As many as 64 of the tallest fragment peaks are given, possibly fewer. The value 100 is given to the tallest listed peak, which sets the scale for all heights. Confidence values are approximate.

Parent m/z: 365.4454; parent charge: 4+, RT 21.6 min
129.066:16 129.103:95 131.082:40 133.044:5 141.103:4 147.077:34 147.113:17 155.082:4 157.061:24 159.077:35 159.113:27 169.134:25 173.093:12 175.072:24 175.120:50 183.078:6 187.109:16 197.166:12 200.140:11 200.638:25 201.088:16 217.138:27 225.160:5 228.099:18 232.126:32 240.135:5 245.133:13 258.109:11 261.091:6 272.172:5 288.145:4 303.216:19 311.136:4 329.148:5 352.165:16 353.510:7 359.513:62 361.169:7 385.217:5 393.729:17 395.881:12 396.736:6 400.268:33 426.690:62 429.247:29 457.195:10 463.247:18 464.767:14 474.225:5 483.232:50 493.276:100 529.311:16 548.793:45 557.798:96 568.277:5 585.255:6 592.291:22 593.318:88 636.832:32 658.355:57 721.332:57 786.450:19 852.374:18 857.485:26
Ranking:
1. VSSAEGAAKEEPKR, 0.99
PTMs: none | Elemental formula: C60H103N19O23 | Theoretical neutral mass: 1457.7474 Da | Mass error: +3.5 ppm | Matched intensity: 61% | Bonds covered: 12 of 13 | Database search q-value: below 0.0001 | Protein: Non-histone chromosomal protein HMG-14 (HMGN1, P05114) | Taxon: Homo sapiens | Measured neutral mass: 1457.752 Da | Stretches of unproven order: V1-S2
What each peak is: y1 = 175.120 | y2 = 303.216 | y3 = 400.268 | y3^2 = 200.638 | y4 = 529.311 | y5 = 658.355 | y6 = 786.450 | y6^2 = 393.729 | y7 = 857.485 | y7^2 = 429.247 | y8^2 = 464.767 | y9^2 = 493.276 | y10^2 = 557.798 | y11^2 = 593.318 | y11^3 = 395.881 | y12^2 = 636.832 | b2 = 187.109 | b5 = 474.225 | y6-NH3^2 = 385.217 | y10-H2O^2 = 548.793 | a2 = 159.113 | int GA = 129.066 | int SA-CO = 131.082 | int SS-CO = 147.077 | int SS-H2O = 157.061 | int SA = 159.077 | int AE-CO = 173.093 | int SS = 175.072 | int AE-H2O = 183.078 | int AK = 200.140 | int AE = 201.088 | int AEG = 258.109 | int AEGA = 329.148

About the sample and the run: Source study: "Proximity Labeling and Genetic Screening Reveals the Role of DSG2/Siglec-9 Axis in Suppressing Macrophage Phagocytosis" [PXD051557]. Biological source: Homo sapiens. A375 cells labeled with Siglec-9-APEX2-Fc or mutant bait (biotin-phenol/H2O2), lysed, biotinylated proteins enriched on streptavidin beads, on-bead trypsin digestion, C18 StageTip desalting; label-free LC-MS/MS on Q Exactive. Proteolytic enzyme: trypsin. Run on Q Exactive, fragmented with HCD.